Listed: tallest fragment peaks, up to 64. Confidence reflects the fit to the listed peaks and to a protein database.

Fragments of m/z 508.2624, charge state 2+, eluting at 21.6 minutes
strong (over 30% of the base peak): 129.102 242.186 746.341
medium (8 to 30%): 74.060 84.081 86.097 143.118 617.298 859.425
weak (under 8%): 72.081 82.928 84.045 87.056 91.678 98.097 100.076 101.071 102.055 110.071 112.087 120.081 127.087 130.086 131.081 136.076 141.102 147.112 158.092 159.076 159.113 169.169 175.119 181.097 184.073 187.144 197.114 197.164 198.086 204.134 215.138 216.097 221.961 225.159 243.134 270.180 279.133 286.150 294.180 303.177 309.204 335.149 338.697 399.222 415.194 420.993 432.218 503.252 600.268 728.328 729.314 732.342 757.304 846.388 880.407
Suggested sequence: [Carbamidomethyl]-VLENAEGAR
Reliability: probable
Could also be: none
Error: +0.8 ppm
Intensity explained: 70%
Residues the ladder does not order: G7-A8
Assignments:
175.12  y1 +R
303.18  y3 +GA
432.22  y4 +E
503.25  y5 +A
617.30  y6 +N
746.34  y7 +E
859.43  y8 +L
270.18  b2 +[Carbamidomethyl]-VL
399.22  b3 +E
158.09  y1-NH3
286.15  y3-NH3
415.19  y4-NH3
600.27  y6-NH3
728.33  y7-H2O
729.31  y7-NH3
129.10  a1
242.19  a2
215.14  internal LE-CO
243.13  internal LE
72.08  V immonium
84.05  E-H2O immonium
86.10  L/I immonium
87.06  N immonium
102.06  E immonium
112.09  R-NH3 immonium

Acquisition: Sample details: material: liver. Digestion: trypsin. Fragmentation method: HCD.